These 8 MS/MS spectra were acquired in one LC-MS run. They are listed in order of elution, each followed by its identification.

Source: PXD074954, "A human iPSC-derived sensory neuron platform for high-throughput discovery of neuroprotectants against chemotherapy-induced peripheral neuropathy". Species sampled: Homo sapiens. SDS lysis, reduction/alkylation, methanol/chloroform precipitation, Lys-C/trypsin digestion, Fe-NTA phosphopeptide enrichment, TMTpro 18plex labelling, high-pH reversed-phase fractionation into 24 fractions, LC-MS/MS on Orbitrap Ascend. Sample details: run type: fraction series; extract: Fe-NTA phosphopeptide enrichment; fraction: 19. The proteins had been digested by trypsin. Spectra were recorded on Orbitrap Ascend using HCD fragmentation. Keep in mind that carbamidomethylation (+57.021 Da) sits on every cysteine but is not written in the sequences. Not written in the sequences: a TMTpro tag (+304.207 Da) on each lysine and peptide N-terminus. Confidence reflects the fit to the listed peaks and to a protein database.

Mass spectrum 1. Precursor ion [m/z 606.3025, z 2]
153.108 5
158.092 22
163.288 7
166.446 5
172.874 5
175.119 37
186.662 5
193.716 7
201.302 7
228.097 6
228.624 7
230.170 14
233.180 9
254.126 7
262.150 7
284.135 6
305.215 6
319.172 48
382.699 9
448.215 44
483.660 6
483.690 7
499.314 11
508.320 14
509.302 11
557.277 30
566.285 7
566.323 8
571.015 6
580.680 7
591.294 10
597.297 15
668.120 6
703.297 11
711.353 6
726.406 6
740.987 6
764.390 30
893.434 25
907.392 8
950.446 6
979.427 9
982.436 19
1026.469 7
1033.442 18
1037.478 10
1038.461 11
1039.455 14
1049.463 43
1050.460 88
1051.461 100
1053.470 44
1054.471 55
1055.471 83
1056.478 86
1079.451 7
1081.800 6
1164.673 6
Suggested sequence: GFGS[Dehydrated]EEGSR, probable, 85%; else GFGSE[Dehydrated]EGSR, outside chance, 5%
The fragments leave the site open.
Share of listed intensity explained: 25%
Protein: RNA-binding protein 8A (RBM8A, Q9Y5S9)
Identified fragments under the best match:
153.108 5 none
158.092 22 y1-NH3+
163.288 7 none
166.446 5 none
172.874 5 none
175.119 37 y1+
186.662 5 none
193.716 7 none
201.302 7 none
228.097 6 none
228.624 7 none
230.170 14 none
233.180 9 none
254.126 7 none
262.150 7 y2+
284.135 6 none
305.215 6 intact tag
319.172 48 y3+
382.699 9 none
448.215 44 y4+
483.660 6 none
483.690 7 none
499.314 11 none
508.320 14 none
509.302 11 b2+
557.277 30 none
566.285 7 none
566.323 8 b3+
571.015 6 none
580.680 7 none
591.294 10 none
597.297 15 p-H2O++
668.120 6 none
703.297 11 y7+
711.353 6 none
726.406 6 none
740.987 6 none
764.390 30 b5+
893.434 25 b6+
907.392 8 none
950.446 6 b7+
979.427 9 none
982.436 19 none
1026.469 7 none
1033.442 18 none
1037.478 10 b8+
1038.461 11 none
1039.455 14 none
1049.463 43 none
1050.460 88 none
1051.461 100 none
1053.470 44 none
1054.471 55 none
1055.471 83 none
1056.478 86 none
1079.451 7 none
1081.800 6 none
1164.673 6 none

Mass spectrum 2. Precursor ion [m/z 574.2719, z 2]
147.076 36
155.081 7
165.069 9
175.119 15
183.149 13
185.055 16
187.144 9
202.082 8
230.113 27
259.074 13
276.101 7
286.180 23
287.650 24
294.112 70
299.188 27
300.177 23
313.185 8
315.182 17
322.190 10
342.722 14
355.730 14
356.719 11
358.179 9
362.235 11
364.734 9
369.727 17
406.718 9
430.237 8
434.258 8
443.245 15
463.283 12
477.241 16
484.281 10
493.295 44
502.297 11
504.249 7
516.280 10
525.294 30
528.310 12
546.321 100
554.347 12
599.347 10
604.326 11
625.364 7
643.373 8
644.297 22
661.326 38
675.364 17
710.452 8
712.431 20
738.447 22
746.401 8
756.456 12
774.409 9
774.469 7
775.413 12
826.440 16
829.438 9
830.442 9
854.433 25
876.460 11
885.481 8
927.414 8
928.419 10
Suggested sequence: GTT[Phospho]PLM[Oxidation]Q, secure, 99%
Share of listed intensity explained: 34%
Protein: Catenin delta-1 (CTNND1, O60716)
Termini: one end was not made by the enzyme
Identified fragments:
147.076 36 y1+
155.081 7 none
165.069 9 none
175.119 15 none
183.149 13 none
185.055 16 none
187.144 9 none
202.082 8 none
230.113 27 y2-CH4SO+
259.074 13 none
276.101 7 y2-H2O+
286.180 23 none
287.650 24 none
294.112 70 y2+
299.188 27 none
300.177 23 none
313.185 8 none
315.182 17 none
322.190 10 none
342.722 14 none
355.730 14 none
356.719 11 none
358.179 9 int. PLM[Oxidation]
362.235 11 b1+
364.734 9 none
369.727 17 none
406.718 9 none
430.237 8 none
434.258 8 none
443.245 15 none
463.283 12 b2+
477.241 16 none
484.281 10 none
493.295 44 none
502.297 11 none
504.249 7 y4+
516.280 10 none
525.294 30 none
528.310 12 none
546.321 100 b3-H3PO4+
554.347 12 none
599.347 10 none
604.326 11 none
625.364 7 none
643.373 8 b4-H3PO4+
644.297 22 b3+
661.326 38 none
675.364 17 none
710.452 8 none
712.431 20 none
738.447 22 none
746.401 8 none
756.456 12 b5-H3PO4+
774.409 9 none
774.469 7 none
775.413 12 none
826.440 16 a5+
829.438 9 none
830.442 9 none
854.433 25 b5+
876.460 11 none
885.481 8 none
927.414 8 none
928.419 10 none

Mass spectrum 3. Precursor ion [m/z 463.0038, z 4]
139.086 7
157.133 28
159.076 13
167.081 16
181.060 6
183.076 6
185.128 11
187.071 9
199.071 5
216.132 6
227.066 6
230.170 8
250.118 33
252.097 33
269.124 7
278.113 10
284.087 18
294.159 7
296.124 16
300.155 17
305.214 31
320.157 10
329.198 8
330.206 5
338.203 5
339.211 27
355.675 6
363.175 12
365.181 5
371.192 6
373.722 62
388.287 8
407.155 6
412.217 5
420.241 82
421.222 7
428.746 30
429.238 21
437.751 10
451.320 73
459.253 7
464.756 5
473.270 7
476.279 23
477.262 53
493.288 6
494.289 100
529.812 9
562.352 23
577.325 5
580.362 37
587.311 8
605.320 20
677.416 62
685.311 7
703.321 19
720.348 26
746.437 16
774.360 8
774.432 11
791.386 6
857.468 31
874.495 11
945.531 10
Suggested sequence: DGQDAIAQS[Dehydrated]PEK, probable, 90%
Share of listed intensity explained: 71%
Protein: SAFB-like transcription modulator (SLTM, Q9NWH9)
Identified fragments:
139.086 7 int. S[Dehydrated]P-CO
157.133 28 int. AI-CO
159.076 13 int. DA-CO
167.081 16 int. S[Dehydrated]P
181.060 6 none
183.076 6 none
185.128 11 int. AI
187.071 9 int. DA
199.071 5 none
216.132 6 none
227.066 6 none
230.170 8 none
250.118 33 none
252.097 33 none
269.124 7 int. AQS[Dehydrated]
278.113 10 int. S[Dehydrated]PE-H2O
284.087 18 none
294.159 7 none
296.124 16 int. S[Dehydrated]PE
300.155 17 int. DAI
305.214 31 intact tag
320.157 10 none
329.198 8 none
330.206 5 y3-H2O++
338.203 5 none
339.211 27 y3++
355.675 6 none
363.175 12 none
365.181 5 none
371.192 6 int. DAIA
373.722 62 y4++
388.287 8 none
407.155 6 none
412.217 5 none
420.241 82 b1+
421.222 7 none
428.746 30 y5-H2O++
429.238 21 y5-NH3++
437.751 10 y5++
451.320 73 y1+
459.253 7 b2-H2O+
464.756 5 y6-NH3++
473.270 7 y6++
476.279 23 none
477.262 53 b2+
493.288 6 none
494.289 100 none
529.812 9 y7++
562.352 23 y2-H2O+
577.325 5 a3+
580.362 37 y2+
587.311 8 b3-H2O+
605.320 20 b3+
677.416 62 y3+
685.311 7 none
703.321 19 b4-NH3+
720.348 26 b4+
746.437 16 y4+
774.360 8 b5-NH3+
774.432 11 none
791.386 6 b5+
857.468 31 y5-NH3+
874.495 11 y5+
945.531 10 y6+

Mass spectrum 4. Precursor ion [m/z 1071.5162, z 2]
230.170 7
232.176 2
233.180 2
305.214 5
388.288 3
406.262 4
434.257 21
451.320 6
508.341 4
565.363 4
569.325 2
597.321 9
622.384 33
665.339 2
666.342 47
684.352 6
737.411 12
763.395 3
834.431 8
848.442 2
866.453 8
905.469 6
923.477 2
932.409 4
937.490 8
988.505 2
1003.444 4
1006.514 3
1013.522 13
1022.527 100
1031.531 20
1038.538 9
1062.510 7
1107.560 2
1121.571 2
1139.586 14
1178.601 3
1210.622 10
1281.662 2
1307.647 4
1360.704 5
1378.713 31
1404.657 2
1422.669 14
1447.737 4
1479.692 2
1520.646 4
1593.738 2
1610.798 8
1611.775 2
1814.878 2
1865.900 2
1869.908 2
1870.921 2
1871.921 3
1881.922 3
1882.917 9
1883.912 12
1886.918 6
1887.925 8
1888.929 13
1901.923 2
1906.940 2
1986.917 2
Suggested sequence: EYSPAATT[Phospho]AEN[Deamidated]GGGK, probable, 90%
Share of listed intensity explained: 64%
Protein: Sodium/potassium-transporting ATPase subunit alpha-2 (ATP1A2, P50993)
Identified fragments:
230.170 7 none
232.176 2 none
233.180 2 none
305.214 5 intact tag
388.288 3 none
406.262 4 a1+
434.257 21 b1+
451.320 6 y1+
508.341 4 y2+
565.363 4 y3+
569.325 2 a2+
597.321 9 b2+
622.384 33 y4+
665.339 2 none
666.342 47 b3-H2O+
684.352 6 b3+
737.411 12 y5+
763.395 3 b4-H2O+
834.431 8 b5-H2O+
848.442 2 y6-H2O+
866.453 8 y6+
905.469 6 b6-H2O+
923.477 2 b6+
932.409 4 none
937.490 8 y7+
988.505 2 none
1003.444 4 none
1006.514 3 b7-H2O+
1013.522 13 none
1022.527 100 p-H3PO4++
1031.531 20 none
1038.538 9 none
1062.510 7 p-H2O++
1107.560 2 b8-H3PO4+
1121.571 2 y9-H3PO4+
1139.586 14 none
1178.601 3 b9-H3PO4+
1210.622 10 none
1281.662 2 none
1307.647 4 b10-H3PO4+
1360.704 5 y12-H3PO4+
1378.713 31 none
1404.657 2 none
1422.669 14 b11-H3PO4+
1447.737 4 y13-H3PO4+
1479.692 2 b12-H3PO4+
1520.646 4 b11+
1593.738 2 b14-H3PO4+
1610.798 8 y14-H3PO4+
1611.775 2 none
1814.878 2 none
1865.900 2 none
1869.908 2 none
1870.921 2 none
1871.921 3 none
1881.922 3 none
1882.917 9 none
1883.912 12 none
1886.918 6 none
1887.925 8 none
1888.929 13 none
1901.923 2 none
1906.940 2 none
1986.917 2 none

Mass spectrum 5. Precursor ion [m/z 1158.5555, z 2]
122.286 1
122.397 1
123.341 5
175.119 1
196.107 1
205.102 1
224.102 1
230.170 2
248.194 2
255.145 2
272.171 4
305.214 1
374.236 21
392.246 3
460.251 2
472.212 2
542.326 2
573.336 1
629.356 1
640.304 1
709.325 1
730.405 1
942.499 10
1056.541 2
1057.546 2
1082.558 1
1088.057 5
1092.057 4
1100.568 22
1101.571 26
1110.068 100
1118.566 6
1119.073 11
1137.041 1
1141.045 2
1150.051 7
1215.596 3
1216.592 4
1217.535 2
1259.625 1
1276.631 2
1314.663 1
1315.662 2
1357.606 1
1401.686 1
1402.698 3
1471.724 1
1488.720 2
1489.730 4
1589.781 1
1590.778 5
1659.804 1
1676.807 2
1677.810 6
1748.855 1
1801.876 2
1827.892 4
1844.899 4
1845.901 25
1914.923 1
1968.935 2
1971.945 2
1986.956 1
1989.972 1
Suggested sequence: SPASTS[Phospho]SVN[Deamidated]GTPGSQLSTPR, probable, 90%
Share of listed intensity explained: 38%
Protein: Serine/threonine-protein kinase DCLK1 (DCLK1, O15075)
Identified fragments:
122.286 1 none
122.397 1 none
123.341 5 none
175.119 1 y1+
196.107 1 none
205.102 1 none
224.102 1 none
230.170 2 none
248.194 2 none
255.145 2 y2-NH3+
272.171 4 y2+
305.214 1 intact tag
374.236 21 none
392.246 3 b1+
460.251 2 y4+
472.212 2 none
542.326 2 b3-H2O+
573.336 1 y5+
629.356 1 b4-H2O+
640.304 1 none
709.325 1 none
730.405 1 b5-H2O+
942.499 10 y9+
1056.541 2 none
1057.546 2 none
1082.558 1 y11-H2O+
1088.057 5 none
1092.057 4 none
1100.568 22 y11+
1101.571 26 y11+ isotope
1110.068 100 none
1118.566 6 b9-H3PO4+
1119.073 11 none
1137.041 1 none
1141.045 2 none
1150.051 7 p-NH3++
1215.596 3 y12+
1216.592 4 y12+ isotope
1217.535 2 none
1259.625 1 none
1276.631 2 b11-H3PO4+
1314.663 1 y13+
1315.662 2 y13+ isotope
1357.606 1 none
1401.686 1 y14+
1402.698 3 none
1471.724 1 none
1488.720 2 none
1489.730 4 none
1589.781 1 none
1590.778 5 none
1659.804 1 none
1676.807 2 none
1677.810 6 none
1748.855 1 none
1801.876 2 none
1827.892 4 none
1844.899 4 none
1845.901 25 b17-H3PO4+
1914.923 1 none
1968.935 2 none
1971.945 2 none
1986.956 1 none
1989.972 1 none

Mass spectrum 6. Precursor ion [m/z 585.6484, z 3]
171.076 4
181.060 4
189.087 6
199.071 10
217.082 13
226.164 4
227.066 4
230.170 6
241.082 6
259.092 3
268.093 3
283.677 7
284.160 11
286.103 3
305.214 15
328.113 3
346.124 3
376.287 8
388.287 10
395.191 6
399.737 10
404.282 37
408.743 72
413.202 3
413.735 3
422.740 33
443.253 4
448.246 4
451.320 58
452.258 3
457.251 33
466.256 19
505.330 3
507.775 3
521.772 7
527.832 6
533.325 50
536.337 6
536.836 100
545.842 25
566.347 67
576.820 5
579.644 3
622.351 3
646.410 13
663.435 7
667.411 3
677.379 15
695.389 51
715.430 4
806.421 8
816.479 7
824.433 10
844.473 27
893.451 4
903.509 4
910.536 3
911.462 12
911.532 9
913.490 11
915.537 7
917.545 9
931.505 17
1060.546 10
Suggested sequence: VELS[Dehydrated]ESEEDK, probable, 85%; else VELSE[Dehydrated]SEEDK, outside chance, 5%
The fragments leave the site open.
Share of listed intensity explained: 55%
Protein: Serine/arginine repetitive matrix protein 1 (SRRM1, Q8IYB3)
Identified fragments under the best match:
171.076 4 int. S[Dehydrated]E-CO
181.060 4 int. S[Dehydrated]E-H2O
189.087 6 int. ES-CO
199.071 10 int. S[Dehydrated]E
217.082 13 int. ES
226.164 4 y1++
227.066 4 none
230.170 6 none
241.082 6 int. EE-H2O
259.092 3 int. EE
268.093 3 int. S[Dehydrated]ES-H2O
283.677 7 y2++
284.160 11 none
286.103 3 int. S[Dehydrated]ES
305.214 15 intact tag
328.113 3 int. ESE-H2O
346.124 3 int. ESE
376.287 8 a1+
388.287 10 none
395.191 6 none
399.737 10 none
404.282 37 b1+
408.743 72 none
413.202 3 none
413.735 3 none
422.740 33 none
443.253 4 none
448.246 4 none
451.320 58 y1+
452.258 3 none
457.251 33 none
466.256 19 none
505.330 3 a2+
507.775 3 none
521.772 7 none
527.832 6 none
533.325 50 b2+
536.337 6 none
536.836 100 none
545.842 25 none
566.347 67 y2+
576.820 5 none
579.644 3 p-H2O+++
622.351 3 none
646.410 13 b3+
663.435 7 none
667.411 3 none
677.379 15 y3-H2O+
695.389 51 y3+
715.430 4 b4+
806.421 8 y4-H2O+
816.479 7 a5+
824.433 10 y4+
844.473 27 b5+
893.451 4 y5-H2O+
903.509 4 a6+
910.536 3 none
911.462 12 y5+
911.532 9 none
913.490 11 b6-H2O+
915.537 7 none
917.545 9 none
931.505 17 b6+
1060.546 10 b7+

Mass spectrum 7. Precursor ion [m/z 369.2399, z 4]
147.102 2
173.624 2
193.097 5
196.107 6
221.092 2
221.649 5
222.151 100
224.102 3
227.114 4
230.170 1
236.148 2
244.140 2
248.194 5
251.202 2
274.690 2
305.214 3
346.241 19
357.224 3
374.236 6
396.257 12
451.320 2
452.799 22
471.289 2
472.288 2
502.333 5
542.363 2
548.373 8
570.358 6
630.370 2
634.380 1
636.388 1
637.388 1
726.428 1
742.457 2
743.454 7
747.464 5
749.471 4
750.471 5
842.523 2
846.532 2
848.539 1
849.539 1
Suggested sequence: S[Dehydrated]PVKTVPR, probable, 90%
Share of listed intensity explained: 25%
Protein: Protein TASOR 2 (TASOR2, Q5VWN6)
Identified fragments:
147.102 2 none
173.624 2 none
193.097 5 none
196.107 6 none
221.092 2 none
221.649 5 none
222.151 100 none
224.102 3 none
227.114 4 none
230.170 1 none
236.148 2 none
244.140 2 none
248.194 5 none
251.202 2 none
274.690 2 none
305.214 3 intact tag
346.241 19 a1+
357.224 3 none
374.236 6 b1+
396.257 12 none
451.320 2 none
452.799 22 y5++
471.289 2 b2+
472.288 2 y4+
502.333 5 y6++
542.363 2 a3+
548.373 8 none
570.358 6 b3+
630.370 2 none
634.380 1 none
636.388 1 none
637.388 1 none
726.428 1 none
742.457 2 none
743.454 7 none
747.464 5 none
749.471 4 none
750.471 5 none
842.523 2 none
846.532 2 none
848.539 1 none
849.539 1 none

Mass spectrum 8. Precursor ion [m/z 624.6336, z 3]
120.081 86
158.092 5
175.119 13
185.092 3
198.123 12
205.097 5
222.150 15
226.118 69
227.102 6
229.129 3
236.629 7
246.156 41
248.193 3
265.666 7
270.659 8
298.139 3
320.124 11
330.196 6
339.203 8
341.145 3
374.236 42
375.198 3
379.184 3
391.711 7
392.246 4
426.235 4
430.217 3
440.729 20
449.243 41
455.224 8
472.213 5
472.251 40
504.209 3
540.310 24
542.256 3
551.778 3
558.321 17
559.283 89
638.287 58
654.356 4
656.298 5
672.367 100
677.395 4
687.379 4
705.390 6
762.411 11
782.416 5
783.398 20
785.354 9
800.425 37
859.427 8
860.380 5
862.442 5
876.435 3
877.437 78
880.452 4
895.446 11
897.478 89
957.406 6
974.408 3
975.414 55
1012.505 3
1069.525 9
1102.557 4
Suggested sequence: S[Phospho]PSFGDPQLSPEAR, secure, 99%
Share of listed intensity explained: 87%
Protein: Supervillin (SVIL, O95425)
Identified fragments:
120.081 86 imm(F)
158.092 5 y1-NH3+
175.119 13 y1+
185.092 3 int. PS
198.123 12 int. PQ-CO
205.097 5 int. FG
222.150 15 none
226.118 69 int. PQ
227.102 6 int. PE
229.129 3 y2-NH3+
236.629 7 y4++
246.156 41 y2+
248.193 3 none
265.666 7 none
270.659 8 none
298.139 3 int. PEA
320.124 11 int. FGD
330.196 6 none
339.203 8 int. PQL
341.145 3 int. DPQ
374.236 42 none
375.198 3 y3+
379.184 3 none
391.711 7 y7-H2O++
392.246 4 none
426.235 4 int. PQLS
430.217 3 none
440.729 20 y8-NH3++
449.243 41 y8++
455.224 8 y4-NH3+
472.213 5 b1+
472.251 40 y4+
504.209 3 int. PSFGD
540.310 24 none
542.256 3 y5-NH3+
551.778 3 none
558.321 17 b3-H3PO4+
559.283 89 y5+
638.287 58 b3-H2O+
654.356 4 y6-H2O+
656.298 5 b3+
672.367 100 y6+
677.395 4 none
687.379 4 none
705.390 6 b4-H3PO4+
762.411 11 b5-H3PO4+
782.416 5 y7-H2O+
783.398 20 y7-NH3+
785.354 9 b4-H2O+
800.425 37 y7+
859.427 8 none
860.380 5 b5+
862.442 5 none
876.435 3 none
877.437 78 b6-H3PO4+
880.452 4 y8-NH3+
895.446 11 none
897.478 89 y8+
957.406 6 b6-H2O+
974.408 3 none
975.414 55 b6+
1012.505 3 y9+
1069.525 9 y10+
1102.557 4 b8-H3PO4+